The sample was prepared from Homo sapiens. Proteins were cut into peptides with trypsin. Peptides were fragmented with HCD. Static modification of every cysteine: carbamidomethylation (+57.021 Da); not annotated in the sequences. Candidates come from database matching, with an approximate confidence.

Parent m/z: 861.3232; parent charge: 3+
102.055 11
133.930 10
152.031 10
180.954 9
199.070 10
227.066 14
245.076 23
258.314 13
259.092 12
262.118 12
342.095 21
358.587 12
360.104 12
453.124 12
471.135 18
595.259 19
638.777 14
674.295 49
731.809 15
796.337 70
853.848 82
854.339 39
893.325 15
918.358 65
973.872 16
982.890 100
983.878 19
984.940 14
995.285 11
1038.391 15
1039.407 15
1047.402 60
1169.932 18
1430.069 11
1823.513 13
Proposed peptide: EDDEEEEDEDASGGDQDQEERR
Confidence in the match: 99%
Chemical formula: C96H144N30O54
Theoretical neutral mass: 2580.9444 Da
Mass error: +1.3 ppm
Bonds covered: 11 of 21
Peak assignments:
* 595.259 = y10(2+)
* 638.777 = y11(2+)
* 674.295 = y12(2+)
* 731.809 = y13(2+)
* 796.337 = y14(2+)
* 853.848 = y15(2+)
* 918.358 = y16(2+)
* 982.890 = y17(2+)
* 1047.402 = y18(2+)
* 245.076 = b2
* 360.104 = b3
* 973.872 = y17-H2O(2+)
* 1038.391 = y18-H2O(2+)
* 227.066 = b2-H2O
* 342.095 = b3-H2O
* 471.135 = b4-H2O
* 102.055 = a1
* 259.092 = int(EE)